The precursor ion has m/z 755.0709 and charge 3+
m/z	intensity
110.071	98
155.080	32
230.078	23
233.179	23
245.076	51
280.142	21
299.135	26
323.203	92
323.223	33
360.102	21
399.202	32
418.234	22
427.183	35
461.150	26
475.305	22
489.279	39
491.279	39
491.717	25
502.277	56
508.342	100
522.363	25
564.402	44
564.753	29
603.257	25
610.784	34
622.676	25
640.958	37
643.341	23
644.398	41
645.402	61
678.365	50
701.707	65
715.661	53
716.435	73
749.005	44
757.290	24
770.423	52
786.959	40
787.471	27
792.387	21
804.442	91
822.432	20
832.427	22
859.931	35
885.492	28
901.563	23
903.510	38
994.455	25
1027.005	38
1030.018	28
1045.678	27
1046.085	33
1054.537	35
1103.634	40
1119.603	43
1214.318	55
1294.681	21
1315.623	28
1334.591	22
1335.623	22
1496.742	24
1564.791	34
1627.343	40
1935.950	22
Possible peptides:
1) (+304.21)-QLEEVTDEDIAAHGK(+304.21) 99%
Mods: a TMTpro tag on the N-terminus and a TMTpro tag on K15
Monoisotopic mass: 2262.1989 Da
Precursor error: -3.5 ppm
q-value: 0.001
Protein's organism: Homo sapiens
Observed mass: 2262.191 Da
Stretches of unproven order: Q1-E4, T6-I10, G14-K15
Labelled peaks: 508.342 -> y2 +GK(+304.21), 645.402 -> y3 +H, 323.203 -> y3++, 716.435 -> y4 +A, 787.471 -> y5 +A, 804.442 -> b4, 903.510 -> b5 +V, 885.492 -> b5-H2O, 280.142 -> int AAH, 360.102 -> int DED, 461.150 -> int TDED, 110.071 -> immonium H

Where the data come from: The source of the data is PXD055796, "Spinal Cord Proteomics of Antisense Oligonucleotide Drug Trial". The sample was prepared from Homo sapiens. The sample: run type: fraction series; material: spinal cord tissue; extract: high-pH reversed-phase peptide fraction; fraction: 43. The proteins were cleaved with trypsin. Mass spectrometer Orbitrap Astral, fragmentation HCD.